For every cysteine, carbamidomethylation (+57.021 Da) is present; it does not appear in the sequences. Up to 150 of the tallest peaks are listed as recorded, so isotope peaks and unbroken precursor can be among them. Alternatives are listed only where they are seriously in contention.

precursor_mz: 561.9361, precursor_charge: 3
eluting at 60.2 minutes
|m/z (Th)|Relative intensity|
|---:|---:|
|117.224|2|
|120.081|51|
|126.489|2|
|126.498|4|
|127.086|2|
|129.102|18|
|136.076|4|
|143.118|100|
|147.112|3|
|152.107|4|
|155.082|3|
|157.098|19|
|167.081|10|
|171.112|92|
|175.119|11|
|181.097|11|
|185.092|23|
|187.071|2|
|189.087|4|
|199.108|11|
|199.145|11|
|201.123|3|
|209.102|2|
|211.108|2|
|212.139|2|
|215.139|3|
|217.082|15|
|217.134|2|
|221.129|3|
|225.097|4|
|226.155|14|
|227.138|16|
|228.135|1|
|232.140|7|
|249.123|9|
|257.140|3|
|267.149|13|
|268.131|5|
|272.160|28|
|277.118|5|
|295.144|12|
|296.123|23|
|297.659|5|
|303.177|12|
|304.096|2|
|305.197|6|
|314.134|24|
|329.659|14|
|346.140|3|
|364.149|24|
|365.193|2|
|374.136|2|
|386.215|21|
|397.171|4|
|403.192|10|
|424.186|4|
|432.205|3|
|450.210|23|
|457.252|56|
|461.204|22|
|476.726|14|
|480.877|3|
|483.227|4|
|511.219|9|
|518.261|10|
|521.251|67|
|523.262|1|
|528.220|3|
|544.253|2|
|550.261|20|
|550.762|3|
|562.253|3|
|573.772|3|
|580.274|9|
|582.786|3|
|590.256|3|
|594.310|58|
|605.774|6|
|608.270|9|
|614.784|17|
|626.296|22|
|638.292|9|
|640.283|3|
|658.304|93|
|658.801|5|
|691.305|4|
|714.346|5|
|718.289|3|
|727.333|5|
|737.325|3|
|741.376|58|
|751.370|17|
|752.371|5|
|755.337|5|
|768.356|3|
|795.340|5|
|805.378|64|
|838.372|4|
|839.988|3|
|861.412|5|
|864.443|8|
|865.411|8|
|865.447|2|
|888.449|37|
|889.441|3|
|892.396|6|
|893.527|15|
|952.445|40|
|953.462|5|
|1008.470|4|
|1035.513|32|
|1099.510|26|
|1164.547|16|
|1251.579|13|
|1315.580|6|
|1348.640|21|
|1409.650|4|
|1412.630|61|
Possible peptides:
  GLTPSEFFFHAM[+15.9949]AGR: near certain
Modifications: oxidation on M12
Calculated mass: 1682.7875 Da
Error: -0.6 ppm
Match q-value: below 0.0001
Taxon: Sordaria macrospora
Residues the ladder does not order: G1-L2
Annotated peaks:
120.081  immonium F
143.118  a2
157.098  internal-PS-CO
167.081  internal-PS-H2O
171.112  b2
175.119  y1
181.097  internal-TP-H2O
185.092  internal-PS
189.087  internal-SE-CO
199.108  internal-TP
209.102  internal-HA
215.139  internal-LT
217.082  internal-SE
232.140  y2
249.123  internal-EF-CO
267.149  internal-FF-CO
272.160  b3
277.118  internal-EF
295.144  internal-FF
296.123  internal-PSE-H2O
297.659  y6-CH4SO(2+)
303.177  y3
314.134  internal-PSE
329.659  y6(2+)
346.140  internal-SEF-H2O
364.149  internal-SEF
386.215  y4-CH4SO
403.192  y7(2+)
424.186  internal-EFF
432.205  y4-H2O
450.210  y4
457.252  y5-CH4SO
461.204  internal-PSEF
476.726  y8(2+)
511.219  internal-SEFF
518.261  y9-CH4SO(2+)
521.251  y5
550.261  y9(2+)
550.762  y9(2+) M+1
582.786  y10-CH4SO(2+)
594.310  y6-CH4SO
605.774  y10-H2O(2+)
608.270  internal-PSEFF
614.784  y10(2+)
658.304  y6
714.346  b7-H2O
741.376  y7-CH4SO
755.337  b14(2+)
805.378  y7
861.412  b8-H2O
888.449  y8-CH4SO
952.445  y8
1008.470  b9-H2O
1035.513  y9-CH4SO
1099.510  y9
1315.580  y11
1348.640  y12-CH4SO
1412.630  y12

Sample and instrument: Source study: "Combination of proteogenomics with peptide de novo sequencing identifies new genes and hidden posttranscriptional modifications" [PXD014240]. Organism(s): Sordaria macrospora. Conditions of this sample: strain: R19027 (wild type); genotype: wild type; genome: PRJNA391581; material: mycelium; time: 7 days; medium: BMM liquid medium; method: trypsin digestion, pH 8. The proteins underwent trypsin digestion.